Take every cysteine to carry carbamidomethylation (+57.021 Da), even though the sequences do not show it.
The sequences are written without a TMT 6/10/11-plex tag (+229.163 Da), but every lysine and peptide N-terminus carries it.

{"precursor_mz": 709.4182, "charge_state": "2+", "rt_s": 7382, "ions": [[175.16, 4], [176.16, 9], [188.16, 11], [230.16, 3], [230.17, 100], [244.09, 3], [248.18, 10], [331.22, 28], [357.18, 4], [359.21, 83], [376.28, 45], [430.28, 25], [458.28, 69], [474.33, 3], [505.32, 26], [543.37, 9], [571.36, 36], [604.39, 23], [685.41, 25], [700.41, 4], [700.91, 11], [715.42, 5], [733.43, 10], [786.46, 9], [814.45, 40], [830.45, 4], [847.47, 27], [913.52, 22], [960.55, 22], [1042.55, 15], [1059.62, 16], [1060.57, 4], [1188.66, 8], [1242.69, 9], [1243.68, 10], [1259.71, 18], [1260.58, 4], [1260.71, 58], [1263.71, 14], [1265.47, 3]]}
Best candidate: EVINEVEK
Match confidence: secure, 99%
Lower-ranked matches: n/a
Mods: only the fixed ones
Formula: C57[13C]8H110N12[15N]2O20
Calculated monoisotopic mass: 1416.8230 Da
Matched intensity: 80%
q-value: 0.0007
Observed mass: 1416.822 Da
Matched peaks: 376.28: y1; 505.32: y2; 604.39: y3; 733.43: y4; 847.47: y5; 960.55: y6; 1059.62: y7; 359.21: b1; 458.28: b2; 571.36: b3; 685.41: b4; 814.45: b5; 913.52: b6; 1042.55: b7; 715.42: y4-H2O; 830.45: y5-NH3; 331.22: a1; 430.28: a2; 543.37: a3; 786.46: a5; 700.41: prec-H2O(2+); 700.91: prec-NH3(2+); 244.09: int. NE; 357.18: int. INE; 230.17: intact tag

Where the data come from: This one is from Homo sapiens. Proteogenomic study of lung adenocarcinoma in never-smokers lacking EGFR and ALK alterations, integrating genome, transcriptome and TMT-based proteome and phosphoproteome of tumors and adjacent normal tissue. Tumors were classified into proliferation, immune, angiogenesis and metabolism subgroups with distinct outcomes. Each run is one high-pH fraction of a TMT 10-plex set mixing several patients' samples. Experimental condition: material: lung tissue; clinical group: never-smoker lung adenocarcinoma without EGFR or ALK alteration; extract: tryptic peptides, high-pH reversed-phase fraction, global proteome; fraction: 22. For digestion, trypsin was used. These are HCD spectra acquired on Q Exactive.